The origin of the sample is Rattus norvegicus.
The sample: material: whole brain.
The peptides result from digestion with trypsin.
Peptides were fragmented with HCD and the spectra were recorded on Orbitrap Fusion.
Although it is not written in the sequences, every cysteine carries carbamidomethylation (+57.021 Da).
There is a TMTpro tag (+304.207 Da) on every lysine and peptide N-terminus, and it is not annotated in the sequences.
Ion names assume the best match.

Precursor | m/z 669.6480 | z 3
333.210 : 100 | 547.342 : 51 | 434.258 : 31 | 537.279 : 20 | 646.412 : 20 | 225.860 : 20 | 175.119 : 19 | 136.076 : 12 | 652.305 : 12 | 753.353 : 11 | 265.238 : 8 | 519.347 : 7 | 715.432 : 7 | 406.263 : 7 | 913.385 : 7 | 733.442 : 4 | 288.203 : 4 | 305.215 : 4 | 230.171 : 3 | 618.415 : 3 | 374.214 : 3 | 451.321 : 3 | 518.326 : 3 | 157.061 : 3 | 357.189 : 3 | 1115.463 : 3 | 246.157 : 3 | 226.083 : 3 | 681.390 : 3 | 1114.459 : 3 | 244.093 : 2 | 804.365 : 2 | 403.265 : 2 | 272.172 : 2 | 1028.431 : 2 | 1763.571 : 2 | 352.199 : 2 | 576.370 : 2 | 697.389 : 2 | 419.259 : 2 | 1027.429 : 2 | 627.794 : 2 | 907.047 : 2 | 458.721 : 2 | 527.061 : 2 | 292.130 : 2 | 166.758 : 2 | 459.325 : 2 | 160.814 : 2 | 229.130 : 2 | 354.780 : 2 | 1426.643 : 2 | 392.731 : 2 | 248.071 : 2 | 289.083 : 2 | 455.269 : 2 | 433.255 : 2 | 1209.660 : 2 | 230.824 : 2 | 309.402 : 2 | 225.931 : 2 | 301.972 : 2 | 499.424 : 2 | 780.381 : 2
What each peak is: imm Y at 136.076; y1 at 175.119; y2-NH3 at 229.130; y2 at 246.157; internal SC at 248.071; internal YQ at 292.130; intact tag at 305.215; y3-NH3 at 357.189; y3 at 374.214; a1 at 406.263; b1 at 434.258; a2 at 519.347; y4 at 537.279; b2 at 547.342; a3 at 618.415; b3 at 646.412; y5 at 652.305; b4-H2O at 715.432; b4 at 733.442; y6 at 753.353; y7 at 913.385; y8 at 1027.429; y8 isotope at 1028.431; y9 at 1114.459; y9 isotope at 1115.463
What it could be:
1. ELVSCSNCTDYQAR (99%)
Modified residues: only the fixed ones
Formula: C75[13C]7H132N22[15N]2O30S2
Precursor error: +3.2 ppm
Share of listed intensity explained: 54%
From protein: Serine--tRNA ligase, cytoplasmic (Sars1, Q6P799)
Organism: Rattus norvegicus
Neutral mass: 2005.922 Da
Residues the ladder does not order: none